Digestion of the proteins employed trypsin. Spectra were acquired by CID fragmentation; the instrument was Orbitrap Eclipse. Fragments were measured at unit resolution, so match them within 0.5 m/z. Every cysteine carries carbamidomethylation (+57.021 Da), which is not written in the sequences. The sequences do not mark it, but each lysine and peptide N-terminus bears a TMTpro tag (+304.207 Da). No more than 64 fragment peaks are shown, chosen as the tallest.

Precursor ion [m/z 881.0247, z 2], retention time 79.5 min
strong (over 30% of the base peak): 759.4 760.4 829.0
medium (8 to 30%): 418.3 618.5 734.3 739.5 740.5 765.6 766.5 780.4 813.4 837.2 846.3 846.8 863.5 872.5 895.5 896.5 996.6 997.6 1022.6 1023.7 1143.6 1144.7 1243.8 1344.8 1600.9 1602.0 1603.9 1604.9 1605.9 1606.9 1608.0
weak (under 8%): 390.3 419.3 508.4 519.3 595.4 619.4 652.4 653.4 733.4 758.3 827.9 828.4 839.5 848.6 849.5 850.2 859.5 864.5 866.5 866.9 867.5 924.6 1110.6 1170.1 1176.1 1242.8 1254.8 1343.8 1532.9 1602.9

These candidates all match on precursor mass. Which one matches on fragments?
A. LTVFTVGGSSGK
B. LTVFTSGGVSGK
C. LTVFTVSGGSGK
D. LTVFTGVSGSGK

Best fit: D
Series b and y, matched ions: 14 for A, 12 for B, 13 for C and 16 for D.

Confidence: very strong, 99%
Assignments:
y2: 508.4
y3: 595.4
y4: 652.4
y5: 739.5
y7: 895.5
y8: 996.6
y9: 1143.6
y10: 1242.8
y11: 1343.8
b1: 418.3
b2: 519.3
b3: 618.5
b4: 765.6
b5: 866.5
b7: 1022.6
b5-H2O: 848.6
a1: 390.3